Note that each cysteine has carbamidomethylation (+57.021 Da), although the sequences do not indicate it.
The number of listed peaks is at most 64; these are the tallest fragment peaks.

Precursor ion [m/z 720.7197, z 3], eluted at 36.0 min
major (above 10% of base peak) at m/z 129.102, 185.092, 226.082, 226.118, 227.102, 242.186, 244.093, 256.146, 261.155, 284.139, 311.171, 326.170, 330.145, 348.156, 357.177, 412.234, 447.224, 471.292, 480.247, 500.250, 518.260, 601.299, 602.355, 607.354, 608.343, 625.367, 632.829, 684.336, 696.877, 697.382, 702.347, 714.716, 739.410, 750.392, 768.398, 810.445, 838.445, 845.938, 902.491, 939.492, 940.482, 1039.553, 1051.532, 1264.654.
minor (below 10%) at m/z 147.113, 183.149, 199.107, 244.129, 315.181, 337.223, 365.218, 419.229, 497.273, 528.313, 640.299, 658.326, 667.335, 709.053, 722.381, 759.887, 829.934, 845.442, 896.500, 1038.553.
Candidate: ENLKPWKPQ(deam)VEANPGPLNK
Conf.: near certain
Modified residues: deamidation on Q9
Formula: C98H154N26O29
Theoretical neutral mass: 2159.1375 Da
Precursor error: -0.1 ppm
Intensity explained: 72%
Bonds covered: 14 of 18
Precursor neutral mass: 2159.137 Da
Order not fixed by the main ion series: E1-N2, P5-W6, P8-Q9, P16-L17
Fragment annotation: 625.367 (y6) | 129.102 (y1-18) | 838.445 (y15^2+) | 244.093 (b2) | 284.139 (internal PW) | 1264.654 (y12) | 412.234 (internal KPW) | 768.398 (b6) | 714.716 (prec-18^3+) | 242.186 (internal LK) | 357.177 (b3) | 632.829 (y12^2+) | 697.382 (y13^2+ isotope) | 902.491 (y16^2+) | 261.155 (y2) | 226.082 (b2-18) | 256.146 (y5-17^2+) | 696.877 (y13^2+) | 939.492 (y9) | 750.392 (b6-18) | 739.410 (y7) | 227.102 (internal PQ(deam)) | 608.343 (y6-17) | 810.445 (y8) | 326.170 (internal PQ(deam)V) | 471.292 (y4) | 147.113 (y1) | 528.313 (y5) | 244.129 (y2-17) | 896.500 (b7) | 722.381 (y7-17) | 759.887 (b13-17^2+) | 1038.553 (y10) | 829.934 (y15-17^2+) | 365.218 (internal PGPL) | 315.181 (internal WK) | 199.107 (internal PQ(deam)-28)

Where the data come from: Taxon: Homo sapiens. Proteins were cut into peptides with trypsin. These are HCD spectra.